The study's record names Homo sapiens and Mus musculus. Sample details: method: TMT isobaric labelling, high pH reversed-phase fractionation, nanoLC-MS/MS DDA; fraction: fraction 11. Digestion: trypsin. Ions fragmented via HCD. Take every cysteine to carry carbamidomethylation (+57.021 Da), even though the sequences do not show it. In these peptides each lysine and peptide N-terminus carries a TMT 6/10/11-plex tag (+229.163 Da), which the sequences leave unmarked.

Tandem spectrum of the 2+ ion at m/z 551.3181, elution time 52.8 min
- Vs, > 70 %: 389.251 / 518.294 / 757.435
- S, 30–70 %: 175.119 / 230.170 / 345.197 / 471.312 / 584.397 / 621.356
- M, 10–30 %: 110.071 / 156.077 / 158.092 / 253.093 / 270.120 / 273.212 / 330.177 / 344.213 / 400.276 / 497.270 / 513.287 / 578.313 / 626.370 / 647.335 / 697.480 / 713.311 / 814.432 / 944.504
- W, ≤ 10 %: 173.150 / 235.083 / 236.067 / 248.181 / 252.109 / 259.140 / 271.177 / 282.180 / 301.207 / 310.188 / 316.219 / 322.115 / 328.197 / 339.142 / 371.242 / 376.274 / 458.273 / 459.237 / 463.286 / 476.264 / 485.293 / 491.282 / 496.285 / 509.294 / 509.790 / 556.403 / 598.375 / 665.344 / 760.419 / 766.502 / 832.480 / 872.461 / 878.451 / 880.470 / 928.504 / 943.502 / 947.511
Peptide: DPAIMGLR (confidence 0.98)
Elemental formula: C45[13C]4H85N12[15N]O13S
Explained intensity: 33%
Bonds covered: 5 of 7
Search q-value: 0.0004
Measured neutral mass: 1100.622 Da
Order taken from the database: P2-A3, M5-G6
Peak labels: 158.092: y1-NH3+, 175.119: y1+, 230.170: whole tag, 271.177: y2-NH3+, 282.180: int PAI, 328.197: y3-NH3+, 345.197: b1+, 459.237: y4-NH3+, 476.264: y4+, 485.293: a3+, 513.287: b3+, 598.375: a4+, 626.370: b4+, 757.435: y7+, 814.432: b6+